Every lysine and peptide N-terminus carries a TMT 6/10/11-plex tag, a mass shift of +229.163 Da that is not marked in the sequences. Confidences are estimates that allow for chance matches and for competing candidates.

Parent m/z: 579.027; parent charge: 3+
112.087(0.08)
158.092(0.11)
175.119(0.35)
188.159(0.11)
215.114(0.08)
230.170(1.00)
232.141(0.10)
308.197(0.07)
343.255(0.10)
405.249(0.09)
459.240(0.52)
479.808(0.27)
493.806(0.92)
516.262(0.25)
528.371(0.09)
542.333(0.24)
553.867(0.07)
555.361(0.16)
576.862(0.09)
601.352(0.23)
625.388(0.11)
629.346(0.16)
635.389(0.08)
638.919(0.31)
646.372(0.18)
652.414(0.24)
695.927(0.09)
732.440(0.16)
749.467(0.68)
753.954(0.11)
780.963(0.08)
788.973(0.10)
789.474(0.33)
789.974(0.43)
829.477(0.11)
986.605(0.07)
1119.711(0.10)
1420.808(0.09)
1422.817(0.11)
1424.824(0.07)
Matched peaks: 175.119 (y1 +R); 232.141 (y2 +G); 555.361 (y5 +PII); 652.414 (y6 +P); 749.467 (y7 +P); 553.867 (y8^2 +K); 638.919 (y10^2 +GI); 459.240 (b3 +GGD); 516.262 (b4 +G); 629.346 (b5 +I); 986.605 (b6 +K); 493.806 (b6^2); 542.333 (b7^2 +P); 695.927 (b10^2 +PPI); 158.092 (y1-NH3); 215.114 (y2-NH3); 635.389 (y6-NH3); 732.440 (y7-NH3); 601.352 (a5); 308.197 (int PPI); 405.249 (int PPPI); 528.371 (int GIK); 112.087 (imm(R-NH3)); 230.170 (tag ion)
Ranking:
- GGDGIKPPPIIGR, 0.99
Modified residues: only the fixed ones; Explained intensity: 72%; Bonds covered: 9 of 12; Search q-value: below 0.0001; Organism: Homo sapiens; Observed mass: 1734.059 Da; Residues the ladder does not order: G1-D3, P9-I10

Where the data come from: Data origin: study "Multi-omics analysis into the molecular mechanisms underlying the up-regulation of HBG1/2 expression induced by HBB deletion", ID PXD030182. Organism: Homo sapiens. Sample conditions: strain: HUDEP2; material: cells; mixed conditions: wild type and HBB knockout. The enzyme used for digestion was trypsin. Data were collected with HCD fragmentation on LTQ Orbitrap.